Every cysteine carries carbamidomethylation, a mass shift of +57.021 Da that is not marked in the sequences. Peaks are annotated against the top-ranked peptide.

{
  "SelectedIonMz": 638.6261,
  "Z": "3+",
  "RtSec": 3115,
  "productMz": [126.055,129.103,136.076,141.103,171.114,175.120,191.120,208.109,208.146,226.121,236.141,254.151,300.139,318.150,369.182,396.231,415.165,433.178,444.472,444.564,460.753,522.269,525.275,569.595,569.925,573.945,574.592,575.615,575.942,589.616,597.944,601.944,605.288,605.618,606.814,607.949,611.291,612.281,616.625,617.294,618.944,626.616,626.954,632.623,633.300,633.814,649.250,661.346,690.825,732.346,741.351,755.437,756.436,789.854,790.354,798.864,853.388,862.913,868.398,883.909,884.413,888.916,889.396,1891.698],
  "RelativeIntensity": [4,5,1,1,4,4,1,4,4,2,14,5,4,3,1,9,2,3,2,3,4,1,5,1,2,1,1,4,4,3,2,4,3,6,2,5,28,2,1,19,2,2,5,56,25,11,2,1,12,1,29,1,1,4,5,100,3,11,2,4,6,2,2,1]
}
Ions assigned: 175.120 y1; 522.269 y4; 396.231 y6^2+; 460.753 y7^2+; 525.275 y8^2+; 690.825 y11^2+; 741.351 y12^2+; 798.864 y13^2+; 862.913 y14^2+; 575.615 y14^3+; 318.150 b2; 433.178 b3; 649.250 b5; 661.346 y5-NH3; 732.346 y12-H2O^2+; 789.854 y13-H2O^2+; 790.354 y13-NH3^2+; 254.151 b2-CH4SO; 300.139 b2-H2O; 415.165 b3-H2O; 617.294 precursor-CH4SO^3+; 632.623 precursor-H2O^3+
Hits:
- (+42.01)-M(+15.99)KDTDSEEEIREAFR (99%)
Modified residues: acetylation on the N-terminus and oxidation on M1
Chemical formula: C78H124N22O32S
Intensity explained: 61%
Measured neutral mass: 1912.856 Da

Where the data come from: Sample origin: Homo sapiens. Protease used: trypsin. Ions fragmented via HCD.